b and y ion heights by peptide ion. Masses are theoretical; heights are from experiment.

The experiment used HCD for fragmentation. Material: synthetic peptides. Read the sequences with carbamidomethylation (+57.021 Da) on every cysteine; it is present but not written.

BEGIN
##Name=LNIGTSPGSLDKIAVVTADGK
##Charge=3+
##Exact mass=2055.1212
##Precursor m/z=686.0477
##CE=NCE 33
 ProductMz   Relative annotation
   147.113        276         y1
   204.134        325         y2
   228.134        999         b2
   246.127         37      y5 2+
   319.161        193         y3
   341.218         86         b3
   390.198        129         y4
   491.246        231         y5
   590.314        145         y6
   592.320         38     b12 2+
   689.383         70         y7
   735.912        595     y15 2+
   760.420        199         y8
   779.428        193     y16 2+
   829.952         51     y17 2+
   858.462        430     y18 2+
   873.504        114         y9
   915.004        136     y19 2+
   972.026         63     y20 2+
  1116.626         87        y11
  1470.816         74        y15
END

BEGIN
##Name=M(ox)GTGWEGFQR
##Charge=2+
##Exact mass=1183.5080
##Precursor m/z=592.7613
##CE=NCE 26
 ProductMz   Relative annotation
   175.119        187         y1
   205.064        668         b2
   303.178        159         y2
   306.112        182         b3
   363.133         60         b4
   450.246         66         y3
   507.267        661         y4
   549.213         98         b5
   636.310        882         y5
   678.255         61         b6
   822.389        357         y6
   879.411        999         y7
   980.458        289         y8
  1037.480        152         y9
END

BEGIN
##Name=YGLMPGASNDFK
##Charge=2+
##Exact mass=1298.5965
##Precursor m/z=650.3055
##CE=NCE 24
 ProductMz   Relative annotation
   147.113          7         y1
   221.092         75         b2
   294.181         33         y2
   334.176        493         b3
   409.208          2         y3
   418.201        117      y8 2+
   465.217         90         b4
   483.721         73      y9 2+
   523.251          4         y4
   562.269          4         b5
   610.283         20         y5
   681.320          9         y6
   690.328          4         b7
   738.342         39         y7
   835.394        999         y8
   966.435        108         y9
  1006.430         11        b10
  1079.519         13        y10
  1136.541         25        y11
END

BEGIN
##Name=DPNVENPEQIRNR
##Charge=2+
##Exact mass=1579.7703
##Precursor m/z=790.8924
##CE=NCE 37
 ProductMz   Relative annotation
   175.119         43         y1
   213.087         26         b2
   289.162         31         y2
   327.130         58         b3
   426.198         27         b4
   445.263         13         y3
   456.754         41      y7 2+
   513.776         88      y8 2+
   555.241         24         b5
   558.347          4         y4
   578.297         10      y9 2+
   627.831         27     y10 2+
   684.853         30     y11 2+
   686.406         27         y5
   703.837          5     b12 2+
   733.379        999     y12 2+
   815.448          4         y6
   912.501         50         y7
  1026.544         29         y8
  1155.587         26         y9
  1254.655          7        y10
  1292.623          9        b11
END

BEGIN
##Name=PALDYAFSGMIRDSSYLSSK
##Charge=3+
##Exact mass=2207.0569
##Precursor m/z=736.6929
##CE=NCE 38
 ProductMz   Relative annotation
   147.113        394         y1
   169.097        999         b2
   234.145        370         y2
   282.181        101         b3
   321.177        404         y3
   397.208        266         b4
   434.261        117         y4
   560.271         50         b5
   715.851         59     y13 2+
   771.388         49         y7
   789.385        125     y14 2+
   824.904         85     y15 2+
   886.415         64         y8
   906.435         84     y16 2+
   963.949         89     y17 2+
  1430.694        122        y13
  1577.763        108        y14
END

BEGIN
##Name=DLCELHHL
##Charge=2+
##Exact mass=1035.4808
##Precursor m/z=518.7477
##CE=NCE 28
 ProductMz   Relative annotation
   132.102         59         y1
   229.118        338         b2
   269.161        282         y2
   389.149        170         b3
   404.692        865      y6 2+
   406.220        303         y3
   453.200         80      b7 2+
   461.234        235      y7 2+
   518.192         79         b4
   631.276         16         b5
   648.346        398         y5
   768.334         49         b6
   808.377        999         y6
   905.393         56         b7
END

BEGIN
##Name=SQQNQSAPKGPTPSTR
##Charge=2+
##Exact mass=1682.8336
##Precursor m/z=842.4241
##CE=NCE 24
 ProductMz   Relative annotation
   216.098        119         b2
   460.251        287         y4
   586.258        135         b5
   670.849        102     y13 2+
   715.373        643         y7
   734.879        495     y14 2+
   744.327        293         b7
   940.521        999         y9
   969.475        124         b9
  1011.558        185        y10
  1098.590        270        y11
  1224.597         96        b12
  1509.729        114        b15
END

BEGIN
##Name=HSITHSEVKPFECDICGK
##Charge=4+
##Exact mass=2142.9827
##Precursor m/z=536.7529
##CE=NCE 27
 ProductMz   Relative annotation
   147.113        201         y1
   204.134        188         y2
   225.098        160         b2
   288.648        623      b5 2+
   332.164        252      b6 2+
   338.182         41         b3
   364.165        235         y3
   372.865         51     b10 3+
   396.685        147      b7 2+
   421.888        143     b11 3+
   439.230        307         b4
   446.220        129      b8 2+
   464.902        272     b12 3+
   477.249        239         y4
   510.267         62      b9 2+
   518.245        209     b13 3+
   556.588        411     b14 3+
   563.239        312      y9 2+
   569.261        217     y14 3+
   576.289         53         b5
   592.276        213         y5
   594.282         72     b15 3+
   627.286        154     y10 2+
   632.328        133     b11 2+
   669.648        776     y17 3+
   676.820        310     y11 2+
   696.849         79     b12 2+
   741.342        250     y12 2+
   752.307        401         y6
   784.858        999     y13 2+
   834.378        207     b14 2+
   881.349        197         y7
   890.920        130     b15 2+
   891.432        150         b8
  1125.470        318         y9
END